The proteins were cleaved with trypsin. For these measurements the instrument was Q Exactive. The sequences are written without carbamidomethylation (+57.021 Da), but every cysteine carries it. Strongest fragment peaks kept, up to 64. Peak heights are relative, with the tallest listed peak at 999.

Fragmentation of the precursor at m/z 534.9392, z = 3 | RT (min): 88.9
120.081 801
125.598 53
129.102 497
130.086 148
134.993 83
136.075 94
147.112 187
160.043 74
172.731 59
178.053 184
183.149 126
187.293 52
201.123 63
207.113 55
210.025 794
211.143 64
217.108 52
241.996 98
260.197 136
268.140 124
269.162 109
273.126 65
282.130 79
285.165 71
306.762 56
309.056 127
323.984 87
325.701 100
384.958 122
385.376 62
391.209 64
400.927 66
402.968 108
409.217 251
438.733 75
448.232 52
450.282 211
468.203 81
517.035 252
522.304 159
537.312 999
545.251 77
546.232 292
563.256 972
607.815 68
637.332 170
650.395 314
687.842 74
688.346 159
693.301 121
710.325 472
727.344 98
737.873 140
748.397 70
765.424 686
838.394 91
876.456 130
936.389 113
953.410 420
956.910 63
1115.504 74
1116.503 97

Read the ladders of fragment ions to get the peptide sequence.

A neutral mass of 1601.796 Da follows from the precursor at m/z 534.9392 with charge 3+.

The y series goes from the C-terminus, and its starting value is water plus a proton (19.018):
y1 147.112: +128.094 = K
y3 450.282: +303.170 = possibly F + R
y4 537.312: +87.030 = S
y5 650.395: +113.083 = L/I
y6 765.424: +115.029 = D
Difference between MH+ and the last y ion: 837.38 = residues not identified by this step

Reading from the N-terminal end, the b series starts at a proton (1.007):
b2 285.165: +284.158 = possibly Q + R
b3 448.232: +163.067 = Y
b4 563.256: +115.024 = D
b5 710.325: +147.069 = F
b7 953.410: +243.085 = possibly D + Q, or E + N, or G + W

From b 710.325, y 765.424 and the neutral mass: 128.06 = Q

These steps get as far as [284.158 Da]YDFQDLS[303.170 Da]K, leaving the gaps open. I and L are not distinguished.

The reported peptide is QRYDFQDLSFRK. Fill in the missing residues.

- QR: calculated 284.160, observed 284.158
- FR: calculated 303.170, observed 303.170
Calculated mass 1601.795 Da; observed 1601.796 Da.

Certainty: 0.99
Peak assignments:
y4 537.312
b4 563.256
imm(F) 120.081
y6 765.424
y1-H2O 129.102
b5 710.325
b7 953.410
y5 650.395
b4-NH3 546.232
y3 450.282
y1 147.112
y1-NH3 130.086
y11²⁺ 737.873
y7-NH3 876.456
b2-NH3 268.140
b5-NH3 693.301
b7-NH3 936.389
y4²⁺ 269.162
y5²⁺ 325.701
imm(Y) 136.075
b7-H2O²⁺ 468.203
b4²⁺ 282.130
b4-H2O 545.251
y7-NH3²⁺ 438.733
b2 285.165
y6-NH3 748.397
b4-H2O²⁺ 273.126
internal SFR 391.209
internal LS 201.123
b3 448.232